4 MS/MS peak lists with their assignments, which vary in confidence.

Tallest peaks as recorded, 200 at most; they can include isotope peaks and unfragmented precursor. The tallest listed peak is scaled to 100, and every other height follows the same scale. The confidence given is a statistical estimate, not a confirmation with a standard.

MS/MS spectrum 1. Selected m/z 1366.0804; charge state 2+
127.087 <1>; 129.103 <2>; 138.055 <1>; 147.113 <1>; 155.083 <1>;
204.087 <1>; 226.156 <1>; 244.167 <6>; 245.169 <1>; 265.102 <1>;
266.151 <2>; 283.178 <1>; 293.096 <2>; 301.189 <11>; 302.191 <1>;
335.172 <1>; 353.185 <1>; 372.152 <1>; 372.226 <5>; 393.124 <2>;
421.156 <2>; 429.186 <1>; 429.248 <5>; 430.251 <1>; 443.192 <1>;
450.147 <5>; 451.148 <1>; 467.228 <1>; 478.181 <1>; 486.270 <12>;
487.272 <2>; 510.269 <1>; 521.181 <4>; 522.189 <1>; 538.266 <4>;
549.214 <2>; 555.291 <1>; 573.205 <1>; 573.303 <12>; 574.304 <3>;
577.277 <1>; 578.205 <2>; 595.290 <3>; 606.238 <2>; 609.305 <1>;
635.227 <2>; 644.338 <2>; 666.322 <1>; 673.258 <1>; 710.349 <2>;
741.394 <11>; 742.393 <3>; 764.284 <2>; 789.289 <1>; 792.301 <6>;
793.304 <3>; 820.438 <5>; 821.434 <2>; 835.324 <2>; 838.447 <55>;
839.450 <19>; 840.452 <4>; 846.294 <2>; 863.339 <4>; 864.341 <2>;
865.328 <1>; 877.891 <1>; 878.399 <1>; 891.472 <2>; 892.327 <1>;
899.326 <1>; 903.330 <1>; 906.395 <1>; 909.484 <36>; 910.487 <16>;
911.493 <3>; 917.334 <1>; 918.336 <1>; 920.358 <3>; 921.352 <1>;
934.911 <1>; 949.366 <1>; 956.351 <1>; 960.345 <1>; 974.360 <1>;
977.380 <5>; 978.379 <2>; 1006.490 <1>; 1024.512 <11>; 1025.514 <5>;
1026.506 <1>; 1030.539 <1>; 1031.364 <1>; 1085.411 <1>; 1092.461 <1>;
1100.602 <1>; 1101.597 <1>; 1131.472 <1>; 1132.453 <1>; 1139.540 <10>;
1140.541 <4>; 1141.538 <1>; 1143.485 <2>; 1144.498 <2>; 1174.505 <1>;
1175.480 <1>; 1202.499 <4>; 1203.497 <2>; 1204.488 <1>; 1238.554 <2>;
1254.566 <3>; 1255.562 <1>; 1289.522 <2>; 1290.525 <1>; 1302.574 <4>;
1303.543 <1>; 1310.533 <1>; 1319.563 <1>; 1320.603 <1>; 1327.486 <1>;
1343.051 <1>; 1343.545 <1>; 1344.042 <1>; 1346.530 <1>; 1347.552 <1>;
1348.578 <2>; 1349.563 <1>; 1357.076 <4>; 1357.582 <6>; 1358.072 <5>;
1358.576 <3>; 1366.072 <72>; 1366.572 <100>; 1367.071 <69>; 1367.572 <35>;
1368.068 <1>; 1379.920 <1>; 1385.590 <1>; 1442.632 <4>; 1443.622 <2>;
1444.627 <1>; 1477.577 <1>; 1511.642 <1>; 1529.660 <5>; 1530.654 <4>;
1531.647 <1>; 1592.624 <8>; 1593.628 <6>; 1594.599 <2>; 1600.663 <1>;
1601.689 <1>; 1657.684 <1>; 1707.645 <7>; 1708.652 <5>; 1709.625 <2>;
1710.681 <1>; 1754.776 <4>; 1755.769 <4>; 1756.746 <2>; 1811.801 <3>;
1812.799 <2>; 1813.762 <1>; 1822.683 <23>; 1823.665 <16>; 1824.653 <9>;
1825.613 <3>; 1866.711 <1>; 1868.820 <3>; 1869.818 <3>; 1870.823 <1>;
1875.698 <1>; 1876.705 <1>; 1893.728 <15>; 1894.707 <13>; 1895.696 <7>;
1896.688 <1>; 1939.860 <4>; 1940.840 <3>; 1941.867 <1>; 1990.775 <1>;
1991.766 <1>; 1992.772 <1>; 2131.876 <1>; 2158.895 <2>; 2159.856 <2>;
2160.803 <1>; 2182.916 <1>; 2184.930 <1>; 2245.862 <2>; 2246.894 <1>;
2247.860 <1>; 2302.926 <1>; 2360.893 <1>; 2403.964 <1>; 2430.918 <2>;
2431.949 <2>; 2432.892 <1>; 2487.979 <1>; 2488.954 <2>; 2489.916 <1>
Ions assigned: 127.087 int. GP-CO, 129.103 y_1-H2O, 147.113 y_1, 155.083 int. GP, 226.156 y_2-H2O, 244.167 y_2, 245.169 y_2 13C, 266.151 int. APP, 283.178 y_3-H2O, 293.096 b_2-H2O, 301.189 y_3, 302.191 y_3 13C, 353.185 int. PPAS, 372.226 y_4, 421.156 b_3-H2O, 429.248 y_5, 430.251 y_5 13C, 467.228 int. PPASGG, 478.181 b_4-H2O, 486.270 y_6, 487.272 y_6 13C, 549.214 b_5-H2O, 555.291 y_7-H2O, 573.303 y_7, 574.304 y_7 13C, 606.238 b_6-H2O, 644.338 y_8, 741.394 y_9, 742.393 y_9 13C, 792.301 b_8, 793.304 b_8 13C, 820.438 y_10-H2O, 821.434 y_10-H2O 13C, 838.447 y_10, 839.450 y_10 13C, 840.452 y_10 13C2, 863.339 b_9, 864.341 b_9 13C, 877.891 y_20²⁺, 878.399 y_20²⁺ 13C, 891.472 y_11-H2O, 903.330 b_10-NH3, 906.395 y_21²⁺, 909.484 y_11, 910.487 y_11 13C, 911.493 y_11 13C2, 920.358 b_10, 934.911 y_22²⁺, 960.345 b_11-NH3, 977.380 b_11, 978.379 b_11 13C, 1006.490 y_12-H2O, 1024.512 y_12, 1025.514 y_12 13C, 1131.472 b_13, 1139.540 y_13, 1140.541 y_13 13C, 1141.538 y_13 13C2, 1174.505 a_14, 1202.499 b_14, 1203.497 b_14 13C, 1254.566 y_14, 1255.562 y_14 13C, 1289.522 b_15, 1290.525 b_15 13C, 1357.076 precursor-H2O²⁺, 1357.582 precursor-H2O²⁺ 13C, 1358.072 precursor-H2O²⁺ 13C2, 1358.576 precursor-H2O²⁺ 13C3, 1366.072 precursor²⁺, 1366.572 precursor²⁺ 13C, 1367.071 precursor²⁺ 13C2, 1367.572 precursor²⁺ 13C3, 1385.590 y_15, 1442.632 y_16, 1477.577 b_17, 1511.642 y_17-H2O, 1529.660 y_17, 1530.654 y_17 13C, 1531.647 y_17 13C2, 1592.624 b_18, 1593.628 b_18 13C, 1707.645 b_19, 1708.652 b_19 13C, 1754.776 y_20, 1755.769 y_20 13C, 1811.801 y_21, 1812.799 y_21 13C, 1822.683 b_20, 1868.820 y_22, 1869.818 y_22 13C, 1870.823 y_22 13C2, 1875.698 b_21-H2O, 1876.705 b_21-H2O 13C, 1893.728 b_21, 1939.860 y_23, 1990.775 b_22, 1991.766 b_22 13C, 1992.772 b_22 13C2, 2245.862 b_25, 2302.926 b_26, 2487.979 b_29
Peptide: M(+15.99)YQGAGGE(-18.01)AGGPGASGMDDDAPPASGGAGPK
Reliability: 25%
Other possibilities: none

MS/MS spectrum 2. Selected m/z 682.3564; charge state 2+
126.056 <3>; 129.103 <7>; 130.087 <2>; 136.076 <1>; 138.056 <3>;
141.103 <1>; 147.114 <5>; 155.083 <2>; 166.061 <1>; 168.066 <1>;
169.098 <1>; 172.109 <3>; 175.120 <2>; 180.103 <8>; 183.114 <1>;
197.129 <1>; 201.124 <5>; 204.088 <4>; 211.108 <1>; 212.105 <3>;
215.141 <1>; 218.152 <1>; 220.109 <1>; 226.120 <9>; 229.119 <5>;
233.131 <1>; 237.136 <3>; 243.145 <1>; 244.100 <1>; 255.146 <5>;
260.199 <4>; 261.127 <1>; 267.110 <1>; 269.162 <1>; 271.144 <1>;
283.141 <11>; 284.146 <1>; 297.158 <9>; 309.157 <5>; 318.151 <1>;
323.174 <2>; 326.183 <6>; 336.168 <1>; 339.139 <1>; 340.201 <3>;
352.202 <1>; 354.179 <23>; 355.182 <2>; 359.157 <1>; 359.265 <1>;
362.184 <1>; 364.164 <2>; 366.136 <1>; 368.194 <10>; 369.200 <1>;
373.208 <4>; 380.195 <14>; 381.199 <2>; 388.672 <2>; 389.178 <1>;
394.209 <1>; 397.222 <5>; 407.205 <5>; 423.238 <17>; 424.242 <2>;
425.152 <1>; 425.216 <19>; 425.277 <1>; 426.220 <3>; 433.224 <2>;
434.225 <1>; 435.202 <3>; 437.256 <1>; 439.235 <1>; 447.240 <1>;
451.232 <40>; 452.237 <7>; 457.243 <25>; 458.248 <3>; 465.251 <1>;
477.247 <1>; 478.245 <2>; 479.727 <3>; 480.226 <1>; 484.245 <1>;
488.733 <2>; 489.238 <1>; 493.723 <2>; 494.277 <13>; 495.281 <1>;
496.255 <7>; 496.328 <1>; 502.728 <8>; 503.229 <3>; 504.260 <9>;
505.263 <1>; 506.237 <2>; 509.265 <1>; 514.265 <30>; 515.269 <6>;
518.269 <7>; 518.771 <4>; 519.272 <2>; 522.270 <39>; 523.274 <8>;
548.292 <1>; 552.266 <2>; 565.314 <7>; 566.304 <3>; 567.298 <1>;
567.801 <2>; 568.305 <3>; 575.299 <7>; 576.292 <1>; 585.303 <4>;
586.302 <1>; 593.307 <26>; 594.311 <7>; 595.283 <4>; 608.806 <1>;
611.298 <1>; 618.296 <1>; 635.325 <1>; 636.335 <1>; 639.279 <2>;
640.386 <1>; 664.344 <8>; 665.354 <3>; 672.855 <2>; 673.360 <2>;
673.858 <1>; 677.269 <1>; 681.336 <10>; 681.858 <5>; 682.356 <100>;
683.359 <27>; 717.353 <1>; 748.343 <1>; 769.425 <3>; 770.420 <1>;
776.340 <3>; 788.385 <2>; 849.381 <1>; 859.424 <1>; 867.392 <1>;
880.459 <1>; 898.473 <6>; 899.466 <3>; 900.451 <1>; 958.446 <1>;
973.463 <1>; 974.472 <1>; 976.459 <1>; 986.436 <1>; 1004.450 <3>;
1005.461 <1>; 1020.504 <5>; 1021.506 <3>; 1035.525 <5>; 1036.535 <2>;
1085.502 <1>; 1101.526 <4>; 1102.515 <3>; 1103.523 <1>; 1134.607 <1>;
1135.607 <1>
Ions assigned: 129.103 y_1-H2O, 130.087 y_1-NH3, 147.114 y_1, 201.124 a_2, 211.108 b_2-H2O, 229.119 b_2, 260.199 y_2, 359.265 y_3, 437.256 a_4, 447.240 b_4-H2O, 465.251 b_4, 493.723 b_9-H2O²⁺, 496.328 y_4, 502.728 b_9²⁺, 503.229 b_9²⁺ 13C, 509.265 y_9-H2O²⁺, 518.269 y_9²⁺, 518.771 y_9²⁺ 13C, 519.272 y_9²⁺ 13C2, 552.266 b_10²⁺, 567.801 y_10²⁺, 568.305 y_10²⁺ 13C, 576.292 b_5-H2O, 608.806 b_11²⁺, 640.386 y_6, 672.855 precursor-H2O²⁺, 673.360 precursor-H2O²⁺ 13C, 673.858 precursor-H2O²⁺ 13C2, 681.858 precursor²⁺, 682.356 precursor²⁺ 13C, 769.425 y_7, 849.381 b_8-H2O, 867.392 b_8, 880.459 y_8-H2O, 898.473 y_8, 976.459 a_9, 986.436 b_9-H2O, 1004.450 b_9, 1005.461 b_9 13C, 1035.525 y_9, 1036.535 y_9 13C, 1085.502 b_10-H2O, 1134.607 y_10, 1135.607 y_10 13C
Peptide: EVVHEESGHVLK selected as M+1
Reliability: 85%
Other possibilities: none

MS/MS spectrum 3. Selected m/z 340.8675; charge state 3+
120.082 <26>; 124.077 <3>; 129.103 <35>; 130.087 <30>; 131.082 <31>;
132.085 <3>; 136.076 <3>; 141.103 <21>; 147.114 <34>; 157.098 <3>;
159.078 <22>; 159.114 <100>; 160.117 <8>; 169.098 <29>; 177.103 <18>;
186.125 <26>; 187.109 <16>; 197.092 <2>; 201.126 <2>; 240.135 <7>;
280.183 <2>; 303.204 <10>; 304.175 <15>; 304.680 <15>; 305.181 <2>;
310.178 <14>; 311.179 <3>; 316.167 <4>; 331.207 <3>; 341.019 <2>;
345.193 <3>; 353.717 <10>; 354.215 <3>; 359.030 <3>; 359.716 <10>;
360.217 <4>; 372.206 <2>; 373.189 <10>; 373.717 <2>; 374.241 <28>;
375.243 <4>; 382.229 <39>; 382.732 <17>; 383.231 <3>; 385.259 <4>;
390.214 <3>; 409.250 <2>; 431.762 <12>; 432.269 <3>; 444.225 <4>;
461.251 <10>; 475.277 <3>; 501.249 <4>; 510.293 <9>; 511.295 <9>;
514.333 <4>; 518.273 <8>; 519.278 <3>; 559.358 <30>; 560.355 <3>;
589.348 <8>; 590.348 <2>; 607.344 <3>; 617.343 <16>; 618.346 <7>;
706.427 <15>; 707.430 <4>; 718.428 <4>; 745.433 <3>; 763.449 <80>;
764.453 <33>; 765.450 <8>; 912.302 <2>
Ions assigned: 120.082 imm. F, 129.103 y_1-H2O, 130.087 y_1-NH3, 131.082 a_2, 132.085 a_2 13C, 147.114 y_1, 157.098 int. VG, 159.078 b_2, 159.114 int. SV-CO, 160.117 int. SV-CO 13C, 169.098 int. SV-H2O, 187.109 int. SV, 240.135 b_3-H2O, 280.183 y_5²⁺, 303.204 y_3, 353.717 y_6²⁺, 354.215 y_6²⁺ 13C, 373.717 y_7-NH3²⁺, 374.241 y_4, 375.243 y_4 13C, 382.229 y_7²⁺, 382.732 y_7²⁺ 13C, 383.231 y_7²⁺ 13C2, 390.214 int. GFK(+57.02), 431.762 y_8²⁺, 444.225 b_5-H2O, 461.251 int. GFK(+57.02)A, 475.277 y_9²⁺, 559.358 y_5, 706.427 y_6, 707.430 y_6 13C, 763.449 y_7, 764.453 y_7 13C, 765.450 y_7 13C2
Peptide: ASVGFK(+57.02)AGVK
Reliability: 90%
Other possibilities: none

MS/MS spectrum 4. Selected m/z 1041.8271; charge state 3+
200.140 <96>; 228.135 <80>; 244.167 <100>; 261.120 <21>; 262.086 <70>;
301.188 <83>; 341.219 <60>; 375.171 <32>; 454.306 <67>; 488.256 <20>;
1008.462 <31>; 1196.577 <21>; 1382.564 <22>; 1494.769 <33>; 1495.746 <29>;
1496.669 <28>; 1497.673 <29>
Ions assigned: 200.140 a_2, 228.135 b_2, 244.167 y_2, 301.188 y_5²⁺, 341.219 b_3, 454.306 y_4, 488.256 b_4, 1008.462 y_8, 1382.564 y_11, 1495.746 b_13-H2O
Peptide: NLIM(+15.99)EDSPSHIFLLNC(+57.02)DVC(+57.02)C(+57.02)SFPLPK selected as M+1
Reliability: 90%
Other possibilities: none

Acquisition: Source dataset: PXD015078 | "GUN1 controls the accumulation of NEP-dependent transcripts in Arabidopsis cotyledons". organism=Arabidopsis thaliana. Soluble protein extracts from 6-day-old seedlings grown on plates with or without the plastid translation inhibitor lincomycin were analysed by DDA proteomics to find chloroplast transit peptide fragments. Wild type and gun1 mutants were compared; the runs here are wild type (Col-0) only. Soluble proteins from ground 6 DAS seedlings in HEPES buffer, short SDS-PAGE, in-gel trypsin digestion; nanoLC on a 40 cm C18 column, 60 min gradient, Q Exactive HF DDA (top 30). Enzyme used for proteolysis: trypsin.